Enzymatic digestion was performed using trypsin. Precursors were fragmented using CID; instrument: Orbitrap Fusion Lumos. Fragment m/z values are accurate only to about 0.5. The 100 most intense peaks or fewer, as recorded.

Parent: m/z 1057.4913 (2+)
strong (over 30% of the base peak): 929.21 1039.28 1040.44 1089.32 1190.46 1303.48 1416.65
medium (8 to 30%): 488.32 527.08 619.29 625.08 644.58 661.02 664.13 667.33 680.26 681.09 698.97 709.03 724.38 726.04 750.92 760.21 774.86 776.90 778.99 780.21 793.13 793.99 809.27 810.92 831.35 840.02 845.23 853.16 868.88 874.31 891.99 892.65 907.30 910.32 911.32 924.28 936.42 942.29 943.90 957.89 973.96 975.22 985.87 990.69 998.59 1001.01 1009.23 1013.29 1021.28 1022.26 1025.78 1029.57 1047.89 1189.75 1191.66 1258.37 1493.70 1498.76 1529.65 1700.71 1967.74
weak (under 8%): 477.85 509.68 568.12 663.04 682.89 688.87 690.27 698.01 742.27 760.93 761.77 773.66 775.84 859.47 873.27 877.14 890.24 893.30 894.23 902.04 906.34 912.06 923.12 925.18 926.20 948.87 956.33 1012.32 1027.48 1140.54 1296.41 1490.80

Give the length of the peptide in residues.
It contains 19 residues.

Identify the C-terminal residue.
K (lysine).

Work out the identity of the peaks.
y10 1303.48
y9 1190.46
y8 1089.32
y11 1416.65
y6 845.23
b8-NH3 681.09
b10 924.28
b9-H2O 793.13
y11^2 709.03
y4 625.08
y9 isotope 1191.66
b18 1967.74
y12 1529.65
b10-NH3 907.30
b8-H2O 680.26
y16^2 936.42
y14 1700.71
y7-H2O 956.33
b10 isotope 925.18
b10-H2O 906.34
b7-NH3 568.12
b8 698.01
b12 1140.54

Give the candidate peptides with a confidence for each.
AGNGNGNLILTDEGYYWEK
Posterior probability: 99%

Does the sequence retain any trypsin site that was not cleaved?
None present.

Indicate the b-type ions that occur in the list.
b8, b10, b12 and b18.

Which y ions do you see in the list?
y4, y6, y8, y9, y10, y11, y12, y14 and y16.